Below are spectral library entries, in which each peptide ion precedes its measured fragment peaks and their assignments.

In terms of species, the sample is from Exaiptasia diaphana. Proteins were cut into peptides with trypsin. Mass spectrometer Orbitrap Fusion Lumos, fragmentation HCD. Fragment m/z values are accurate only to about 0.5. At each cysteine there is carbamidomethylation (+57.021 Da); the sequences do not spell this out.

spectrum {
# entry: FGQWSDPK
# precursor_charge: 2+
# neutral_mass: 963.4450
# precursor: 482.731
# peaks
m/z: 120.1 height: 999; m/z: 244.1 height: 964 label: y2; m/z: 129.1 height: 876 label: y1-H2O; m/z: 147.1 height: 418 label: y1; m/z: 136.0 height: 399;
m/z: 130.1 height: 365; m/z: 617.3 height: 337; m/z: 817.3 height: 261 label: y7; m/z: 486.1 height: 255; m/z: 143.1 height: 252;
m/z: 226.1 height: 249 label: y2-H2O; m/z: 375.2 height: 221; m/z: 383.2 height: 217; m/z: 333.1 height: 213 label: b3; m/z: 245.1 height: 212;
m/z: 234.1 height: 208; m/z: 177.1 height: 206 label: a2; m/z: 465.2 height: 206; m/z: 312.1 height: 204; m/z: 262.1 height: 200;
m/z: 159.0 height: 196 label: Imm-W; m/z: 473.3 height: 194; m/z: 703.3 height: 193 label: b6-H2O; m/z: 201.1 height: 191; m/z: 187.1 height: 189 label: b2-H2O;
m/z: 426.3 height: 188; m/z: 590.2 height: 188; m/z: 185.1 height: 185; m/z: 461.2 height: 181; m/z: 175.1 height: 173;
m/z: 246.1 height: 168; m/z: 718.3 height: 161; m/z: 632.2 height: 161 label: y5; m/z: 474.2 height: 158; m/z: 294.1 height: 155;
m/z: 382.4 height: 154; m/z: 243.1 height: 153; m/z: 454.1 height: 153; m/z: 359.2 height: 151 label: y3; m/z: 173.0 height: 151;
m/z: 447.3 height: 149; m/z: 205.1 height: 147 label: b2; m/z: 183.1 height: 145; m/z: 818.3 height: 142; m/z: 199.1 height: 140;
m/z: 193.1 height: 138; m/z: 372.0 height: 137; m/z: 559.0 height: 136; m/z: 343.1 height: 136; m/z: 618.3 height: 135;
m/z: 357.1 height: 135; m/z: 446.2 height: 135 label: y4; m/z: 260.2 height: 134; m/z: 527.3 height: 133; m/z: 186.1 height: 129;
m/z: 369.2 height: 128; m/z: 438.3 height: 128; m/z: 204.1 height: 128; m/z: 633.3 height: 127; m/z: 603.2 height: 126;
m/z: 207.1 height: 125; m/z: 213.1 height: 123; m/z: 599.3 height: 123; m/z: 488.2 height: 123
}
Confidence in the match: 0.99

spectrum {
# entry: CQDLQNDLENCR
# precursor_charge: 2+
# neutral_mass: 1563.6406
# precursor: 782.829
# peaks
m/z: 675.4 height: 999; m/z: 718.3 height: 817; m/z: 920.3 height: 748 label: y7; m/z: 674.7 height: 733; m/z: 404.1 height: 695 label: b3;
m/z: 1048.3 height: 681 label: y8; m/z: 691.3 height: 467 label: y5; m/z: 578.2 height: 432 label: y4; m/z: 1031.4 height: 371 label: y8-NH3; m/z: 1276.4 height: 370 label: y10;
m/z: 358.1 height: 364; m/z: 178.0 height: 364; m/z: 289.1 height: 348 label: b2; m/z: 229.1 height: 342; m/z: 1049.4 height: 336 label: y8 isotope;
m/z: 980.3 height: 319; m/z: 921.3 height: 316 label: y7 isotope; m/z: 1161.4 height: 303 label: y9; m/z: 129.1 height: 299; m/z: 133.0 height: 272 label: a1;
m/z: 449.1 height: 272 label: y3; m/z: 719.2 height: 254; m/z: 806.3 height: 237 label: y6; m/z: 626.4 height: 235; m/z: 1277.4 height: 223 label: y10 isotope;
m/z: 387.1 height: 221 label: b3-NH3; m/z: 765.3 height: 221; m/z: 517.2 height: 219 label: b4; m/z: 201.1 height: 197; m/z: 175.1 height: 195 label: y1;
m/z: 916.3 height: 193; m/z: 1162.4 height: 193 label: y9 isotope; m/z: 147.1 height: 189; m/z: 472.1 height: 185; m/z: 773.6 height: 183;
m/z: 1108.4 height: 181; m/z: 216.1 height: 170; m/z: 774.3 height: 167; m/z: 244.1 height: 161; m/z: 903.2 height: 159;
m/z: 616.2 height: 159; m/z: 159.0 height: 156; m/z: 130.1 height: 153; m/z: 1030.4 height: 152 label: y8-H2O; m/z: 1091.3 height: 152;
m/z: 1027.4 height: 150; m/z: 272.1 height: 150 label: b2-NH3; m/z: 730.0 height: 148; m/z: 627.3 height: 144; m/z: 981.4 height: 140;
m/z: 500.1 height: 140 label: b4-NH3; m/z: 181.0 height: 137; m/z: 405.0 height: 136 label: b3 isotope; m/z: 489.1 height: 135 label: a4; m/z: 692.2 height: 135 label: y5 isotope;
m/z: 204.0 height: 130; m/z: 228.1 height: 130; m/z: 894.3 height: 124; m/z: 432.2 height: 124 label: y3-NH3; m/z: 725.4 height: 124;
m/z: 764.3 height: 123; m/z: 471.0 height: 122; m/z: 755.2 height: 121; m/z: 1032.3 height: 121 label: y8-NH3 isotope
}
Confidence in the match: 0.99

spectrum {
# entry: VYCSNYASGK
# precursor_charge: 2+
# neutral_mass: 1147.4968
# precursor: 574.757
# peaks
m/z: 886.3 height: 999 label: y8; m/z: 235.1 height: 851 label: a2; m/z: 136.1 height: 757 label: Imm-Y; m/z: 129.1 height: 721 label: y1-H2O; m/z: 887.3 height: 495 label: y8 isotope;
m/z: 726.3 height: 440 label: y7; m/z: 521.2 height: 400; m/z: 542.4 height: 398; m/z: 422.1 height: 343; m/z: 557.1 height: 332;
m/z: 147.0 height: 303 label: y1; m/z: 566.4 height: 292; m/z: 525.2 height: 291 label: y5; m/z: 552.4 height: 282; m/z: 849.3 height: 256;
m/z: 556.2 height: 243; m/z: 362.2 height: 236 label: y4; m/z: 735.3 height: 229; m/z: 727.2 height: 226 label: y7 isotope; m/z: 291.1 height: 217 label: y3;
m/z: 1049.3 height: 210 label: y9; m/z: 172.1 height: 209; m/z: 175.1 height: 208; m/z: 133.0 height: 199; m/z: 489.4 height: 198;
m/z: 557.9 height: 196; m/z: 354.2 height: 196; m/z: 565.5 height: 192; m/z: 130.1 height: 189; m/z: 634.2 height: 187;
m/z: 258.1 height: 183; m/z: 522.1 height: 182; m/z: 707.2 height: 177; m/z: 127.1 height: 176; m/z: 143.0 height: 176;
m/z: 204.1 height: 175 label: y2; m/z: 230.0 height: 172; m/z: 1050.3 height: 168 label: y9 isotope; m/z: 513.7 height: 161; m/z: 978.4 height: 160;
m/z: 533.9 height: 159; m/z: 443.4 height: 157; m/z: 543.2 height: 154; m/z: 498.9 height: 152; m/z: 216.0 height: 147;
m/z: 324.1 height: 146; m/z: 263.1 height: 145 label: b2; m/z: 500.9 height: 143; m/z: 213.1 height: 143; m/z: 460.1 height: 141;
m/z: 364.9 height: 141; m/z: 423.2 height: 139; m/z: 488.3 height: 139; m/z: 539.1 height: 138; m/z: 709.2 height: 138 label: y7-NH3;
m/z: 493.2 height: 135; m/z: 639.2 height: 130 label: y6; m/z: 185.1 height: 129; m/z: 531.0 height: 129; m/z: 480.2 height: 128;
m/z: 537.2 height: 128; m/z: 504.4 height: 128; m/z: 497.2 height: 127; m/z: 553.4 height: 127
}
Confidence in the match: 0.99

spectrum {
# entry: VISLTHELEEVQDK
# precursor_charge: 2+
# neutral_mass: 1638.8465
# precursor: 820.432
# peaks
m/z: 714.5 height: 999 label: y12^2+; m/z: 185.1 height: 900 label: a2; m/z: 1126.4 height: 757 label: y9; m/z: 129.1 height: 717 label: y1-H2O; m/z: 928.4 height: 602;
m/z: 742.3 height: 585; m/z: 989.4 height: 580 label: y8; m/z: 213.2 height: 563 label: b2; m/z: 614.5 height: 524 label: y10^2+; m/z: 262.1 height: 515 label: y2;
m/z: 147.1 height: 504 label: y1; m/z: 811.7 height: 473 label: precursor-H2O^2+; m/z: 1227.4 height: 453 label: y10; m/z: 1151.4 height: 448 label: b10; m/z: 860.4 height: 438 label: y7;
m/z: 1127.4 height: 425 label: y9 isotope; m/z: 373.1 height: 424; m/z: 780.3 height: 411 label: b7; m/z: 282.2 height: 398 label: b3-H2O; m/z: 120.1 height: 383;
m/z: 300.1 height: 381 label: b3; m/z: 372.2 height: 373; m/z: 201.1 height: 367; m/z: 929.5 height: 343; m/z: 875.5 height: 335;
m/z: 1022.4 height: 332 label: b9; m/z: 244.0 height: 332; m/z: 1152.4 height: 329 label: b10 isotope; m/z: 130.1 height: 319; m/z: 618.3 height: 314 label: y5;
m/z: 564.3 height: 310; m/z: 990.3 height: 309 label: y8 isotope; m/z: 136.0 height: 303; m/z: 791.2 height: 303; m/z: 747.2 height: 300 label: y6;
m/z: 705.5 height: 298 label: y12-H2O^2+; m/z: 893.4 height: 291 label: b8; m/z: 563.5 height: 281; m/z: 771.2 height: 271 label: y13^2+; m/z: 940.6 height: 266;
m/z: 159.1 height: 263; m/z: 671.0 height: 262 label: y11^2+; m/z: 390.2 height: 259 label: y3; m/z: 939.3 height: 257; m/z: 489.2 height: 256 label: y4;
m/z: 1228.4 height: 256 label: y10 isotope; m/z: 905.4 height: 254; m/z: 1427.5 height: 251 label: y12; m/z: 861.3 height: 248 label: y7 isotope; m/z: 200.1 height: 242;
m/z: 240.1 height: 241; m/z: 707.2 height: 238; m/z: 884.5 height: 231; m/z: 315.1 height: 230; m/z: 186.1 height: 225;
m/z: 810.5 height: 225; m/z: 226.1 height: 223; m/z: 743.4 height: 222; m/z: 802.4 height: 220; m/z: 749.3 height: 220;
m/z: 737.3 height: 218; m/z: 1038.4 height: 218; m/z: 230.1 height: 216; m/z: 781.3 height: 216 label: b7 isotope
}
Confidence in the match: 0.99

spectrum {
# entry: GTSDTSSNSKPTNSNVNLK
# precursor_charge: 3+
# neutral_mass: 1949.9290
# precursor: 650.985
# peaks
m/z: 986.4 height: 999 label: y9; m/z: 897.1 height: 676 label: y17^2+; m/z: 745.5 height: 640 label: y14^2+; m/z: 987.4 height: 506 label: y9 isotope; m/z: 129.1 height: 430 label: y1-H2O;
m/z: 702.0 height: 413 label: y13^2+; m/z: 642.3 height: 386; m/z: 853.5 height: 380 label: y16^2+; m/z: 159.0 height: 338 label: b2; m/z: 131.1 height: 330 label: a2;
m/z: 796.4 height: 268; m/z: 795.7 height: 255 label: y15^2+; m/z: 592.3 height: 249; m/z: 564.4 height: 242; m/z: 898.0 height: 235;
m/z: 565.3 height: 235; m/z: 557.7 height: 225 label: y10^2+; m/z: 633.2 height: 220; m/z: 658.4 height: 214 label: y12^2+; m/z: 888.0 height: 211;
m/z: 493.9 height: 208 label: y9^2+; m/z: 889.2 height: 191; m/z: 988.3 height: 183; m/z: 634.1 height: 181; m/z: 147.0 height: 176 label: y1;
m/z: 429.0 height: 162; m/z: 746.5 height: 154; m/z: 643.2 height: 153; m/z: 228.1 height: 148 label: b3-H2O; m/z: 845.0 height: 148;
m/z: 587.4 height: 144 label: y5; m/z: 355.1 height: 143; m/z: 797.0 height: 139; m/z: 359.0 height: 137; m/z: 645.2 height: 135 label: precursor-H2O^3+;
m/z: 175.0 height: 131; m/z: 788.3 height: 131 label: y7; m/z: 141.0 height: 131 label: b2-H2O; m/z: 854.5 height: 130; m/z: 702.9 height: 129;
m/z: 641.6 height: 124; m/z: 593.2 height: 122; m/z: 374.2 height: 120 label: y3; m/z: 130.1 height: 120; m/z: 597.2 height: 114;
m/z: 586.5 height: 114; m/z: 618.9 height: 113; m/z: 260.1 height: 112 label: y2; m/z: 504.3 height: 111; m/z: 113.1 height: 108;
m/z: 787.4 height: 108; m/z: 143.1 height: 107; m/z: 629.3 height: 107; m/z: 969.4 height: 106; m/z: 518.8 height: 105;
m/z: 505.2 height: 105; m/z: 604.8 height: 104; m/z: 594.5 height: 104; m/z: 601.5 height: 104 label: y11^2+; m/z: 692.5 height: 102;
m/z: 595.9 height: 102; m/z: 216.1 height: 99; m/z: 531.1 height: 98 label: b6-H2O or y15^3+; m/z: 304.1 height: 96
}
Confidence in the match: 0.99

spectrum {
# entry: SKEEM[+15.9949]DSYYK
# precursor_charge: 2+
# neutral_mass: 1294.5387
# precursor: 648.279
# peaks
m/z: 129.0 height: 999 label: y1-H2O; m/z: 616.0 height: 639; m/z: 1080.3 height: 358 label: y8; m/z: 639.8 height: 320; m/z: 630.4 height: 318;
m/z: 616.8 height: 314; m/z: 1016.3 height: 298; m/z: 639.0 height: 283; m/z: 216.1 height: 274 label: b2; m/z: 1081.3 height: 268 label: y8 isotope;
m/z: 147.1 height: 234 label: y1; m/z: 143.0 height: 206; m/z: 560.2 height: 205 label: y4; m/z: 136.0 height: 190 label: Imm-Y; m/z: 834.4 height: 187;
m/z: 573.0 height: 183; m/z: 130.0 height: 173; m/z: 604.5 height: 173; m/z: 310.1 height: 168 label: y2; m/z: 887.2 height: 164;
m/z: 533.7 height: 160; m/z: 605.3 height: 152; m/z: 596.4 height: 145; m/z: 1017.3 height: 144; m/z: 561.3 height: 138;
m/z: 584.6 height: 134; m/z: 951.3 height: 134 label: y7; m/z: 583.4 height: 132; m/z: 595.3 height: 129; m/z: 557.0 height: 128;
m/z: 986.2 height: 123 label: b8; m/z: 612.3 height: 123; m/z: 571.7 height: 121; m/z: 590.7 height: 117; m/z: 566.6 height: 116;
m/z: 598.4 height: 115; m/z: 536.8 height: 113; m/z: 621.3 height: 113 label: b5; m/z: 538.1 height: 110; m/z: 594.3 height: 108;
m/z: 607.3 height: 108; m/z: 532.2 height: 108; m/z: 345.1 height: 104 label: b3; m/z: 558.2 height: 103; m/z: 608.1 height: 103;
m/z: 1046.3 height: 102; m/z: 512.1 height: 102; m/z: 587.3 height: 100; m/z: 539.3 height: 99; m/z: 551.6 height: 99;
m/z: 534.9 height: 99; m/z: 586.2 height: 99; m/z: 952.3 height: 97 label: y7 isotope; m/z: 570.8 height: 97; m/z: 552.7 height: 96;
m/z: 600.4 height: 96; m/z: 540.6 height: 96 label: y8^2+; m/z: 736.2 height: 95 label: b6; m/z: 171.0 height: 95; m/z: 642.2 height: 94;
m/z: 175.1 height: 93; m/z: 574.1 height: 92; m/z: 554.7 height: 92; m/z: 589.7 height: 92
}
Confidence in the match: 0.99